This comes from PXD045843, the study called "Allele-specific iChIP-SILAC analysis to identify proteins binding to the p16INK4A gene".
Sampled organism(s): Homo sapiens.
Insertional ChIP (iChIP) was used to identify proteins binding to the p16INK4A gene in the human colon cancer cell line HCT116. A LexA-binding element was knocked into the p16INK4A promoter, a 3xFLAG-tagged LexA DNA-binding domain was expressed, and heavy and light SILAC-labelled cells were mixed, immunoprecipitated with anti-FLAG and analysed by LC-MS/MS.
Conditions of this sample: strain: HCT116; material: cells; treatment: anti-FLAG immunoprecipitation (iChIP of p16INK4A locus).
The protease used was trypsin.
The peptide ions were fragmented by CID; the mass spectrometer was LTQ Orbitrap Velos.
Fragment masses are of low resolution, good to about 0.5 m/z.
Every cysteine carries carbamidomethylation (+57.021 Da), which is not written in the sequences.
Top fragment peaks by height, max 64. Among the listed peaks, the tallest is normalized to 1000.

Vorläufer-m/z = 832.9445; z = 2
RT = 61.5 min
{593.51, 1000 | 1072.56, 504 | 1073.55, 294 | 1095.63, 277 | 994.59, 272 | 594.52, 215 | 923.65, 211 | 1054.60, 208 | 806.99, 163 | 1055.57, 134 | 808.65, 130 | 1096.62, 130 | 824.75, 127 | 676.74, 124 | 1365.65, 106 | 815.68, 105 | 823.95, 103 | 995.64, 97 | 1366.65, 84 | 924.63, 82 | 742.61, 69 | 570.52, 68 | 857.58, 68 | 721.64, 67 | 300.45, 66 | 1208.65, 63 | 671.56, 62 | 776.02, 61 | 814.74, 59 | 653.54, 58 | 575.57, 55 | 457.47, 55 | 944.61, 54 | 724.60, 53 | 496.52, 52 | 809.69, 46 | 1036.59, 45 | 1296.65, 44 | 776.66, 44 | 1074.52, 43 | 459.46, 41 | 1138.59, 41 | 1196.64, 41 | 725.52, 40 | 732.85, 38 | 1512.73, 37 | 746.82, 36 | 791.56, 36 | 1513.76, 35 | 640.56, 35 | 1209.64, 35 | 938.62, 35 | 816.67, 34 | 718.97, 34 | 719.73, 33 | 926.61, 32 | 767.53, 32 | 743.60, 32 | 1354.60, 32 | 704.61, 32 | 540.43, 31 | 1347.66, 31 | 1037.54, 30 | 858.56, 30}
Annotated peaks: {"y5": 593.51, "b10": 1072.56, "b10 M+1": 1073.55, "y10": 1095.63, "y9": 994.59, "y5 M+1": 594.52, "y8": 923.65, "b10-H2O": 1054.60, "b10-H2O M+1": 1055.57, "y7": 808.65, "y10 M+1": 1096.62, "b13": 1365.65, "prec-H2O++": 823.95, "y9 M+1": 995.64, "b13 M+1": 1366.65, "y8 M+1": 924.63, "b7": 742.61, "b5": 570.52, "b8": 857.58, "y6": 721.64, "y2": 300.45, "b6": 671.56, "b6-H2O": 653.54, "y5-H2O": 575.57, "b4": 457.47, "b9": 944.61, "b7-H2O": 724.60, "y4": 496.52, "y7 M+1": 809.69, "y14++": 776.66, "b14": 1512.73, "y7-NH3": 791.56, "b14 M+1": 1513.76, "b9-H2O": 926.61, "b7 M+1": 743.60, "y6-NH3": 704.61, "b8 M+1": 858.56}
Top candidate: LDLDLTADSQPPVFK[Label:13C(6)], probability 99%
Elemental formula: C69[13C]6H119N17O25
Precursor error: -1.2 ppm
Explained intensity: 77%
Cleavages seen: 11 of 14
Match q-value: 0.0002
Observed mass: 1663.874 Da